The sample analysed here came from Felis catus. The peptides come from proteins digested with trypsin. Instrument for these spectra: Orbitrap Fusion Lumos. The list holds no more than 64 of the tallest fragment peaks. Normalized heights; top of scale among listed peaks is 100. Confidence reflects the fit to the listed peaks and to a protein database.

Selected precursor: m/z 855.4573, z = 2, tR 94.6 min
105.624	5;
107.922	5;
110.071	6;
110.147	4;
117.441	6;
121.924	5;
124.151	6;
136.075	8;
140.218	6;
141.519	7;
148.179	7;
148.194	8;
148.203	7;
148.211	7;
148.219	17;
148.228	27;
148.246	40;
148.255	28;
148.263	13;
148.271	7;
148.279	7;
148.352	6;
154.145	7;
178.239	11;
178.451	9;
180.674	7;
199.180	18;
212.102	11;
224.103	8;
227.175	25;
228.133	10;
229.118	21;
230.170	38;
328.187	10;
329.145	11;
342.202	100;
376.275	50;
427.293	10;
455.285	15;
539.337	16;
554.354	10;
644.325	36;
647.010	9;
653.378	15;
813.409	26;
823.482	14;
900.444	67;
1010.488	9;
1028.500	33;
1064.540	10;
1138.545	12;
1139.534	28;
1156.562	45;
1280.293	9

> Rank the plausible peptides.
1) LLDLVQQSC(+57.02)NYK(+229.16) - firm, 99%

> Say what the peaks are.
y1 (376.275), y2 (539.337), y3 (653.378), y4 (813.409), y5 (900.444), y6 (1028.500), y7 (1156.562), b2 (227.175), b3 (342.202), b4 (455.285), b5 (554.354), y6-H2O (1010.488), y7-H2O (1138.545), y7-NH3 (1139.534), a2 (199.180), a4 (427.293), VQ internal (228.133), LD internal (229.118), DLV internal (328.187), imm Y (136.075), whole tag (230.170)

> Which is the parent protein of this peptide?
NHP2-like protein 1 (SNU13, A0ABI7ZC32), residues 26 to 37.